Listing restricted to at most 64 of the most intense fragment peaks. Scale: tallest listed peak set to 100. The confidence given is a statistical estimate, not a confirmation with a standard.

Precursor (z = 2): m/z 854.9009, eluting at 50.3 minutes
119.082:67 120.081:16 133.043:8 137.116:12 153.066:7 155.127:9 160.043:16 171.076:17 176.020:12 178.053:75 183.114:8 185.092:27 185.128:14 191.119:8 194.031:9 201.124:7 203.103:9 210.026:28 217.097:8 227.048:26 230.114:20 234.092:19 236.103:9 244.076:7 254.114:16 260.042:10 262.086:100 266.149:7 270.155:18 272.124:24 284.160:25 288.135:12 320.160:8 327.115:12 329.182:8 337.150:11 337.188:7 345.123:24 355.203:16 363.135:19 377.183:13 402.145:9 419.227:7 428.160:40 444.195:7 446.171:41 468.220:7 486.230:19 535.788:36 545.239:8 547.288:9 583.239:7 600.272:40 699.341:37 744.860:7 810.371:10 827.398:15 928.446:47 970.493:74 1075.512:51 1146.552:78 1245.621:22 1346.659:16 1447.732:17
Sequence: TC(cam)TTVAFTQVNSEDK(+8), probability 0.99
PTMs: carbamidomethylation on C2 and a heavy SILAC label on K15
Monoisotopic mass: 1707.7865 Da
Matched intensity: 54%
Bonds covered: 12 of 14
From protein: Large ribosomal subunit protein eL8 (RPL7A, P62424)
Organism: Homo sapiens
Order not shown by the fragments: T1-C2, S12-E13
Fragment ions: Imm-F = 120.08, Imm-C(cam) = 133.04, y1-H2O = 137.12, y1 = 155.13, int(TV-H2O) = 183.11, int(TT-H2O) = 185.09, int(TV) = 201.12, int(TT) = 203.10, int(TQ) = 230.11, a2 = 234.09, b2-H2O = 244.08, b2 = 262.09, y2 = 270.16, int(AFT) = 320.16, int(TQV) = 329.18, b3-H2O = 345.12, b3 = 363.14, int(FTQ) = 377.18, int(TVAF) = 419.23, b4-H2O = 446.17, y4-H2O = 468.22, y4 = 486.23, b5-H2O = 545.24, y5-NH3 = 583.24, y5 = 600.27, y6 = 699.34, y7-NH3 = 810.37, y7 = 827.40, y8 = 928.45, y9 = 1075.51, y10 = 1146.55, y11 = 1245.62, y12 = 1346.66

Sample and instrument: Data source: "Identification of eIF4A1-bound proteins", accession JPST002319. The sample was taken from Homo sapiens. Conditions of this sample: strain: HEK293; material: cells; extract: streptavidin pulldown; silac mix: light naive cells vs heavy SBP-tagged eIF4A1-expressing cells. Digestion: trypsin. The data come from Q Exactive.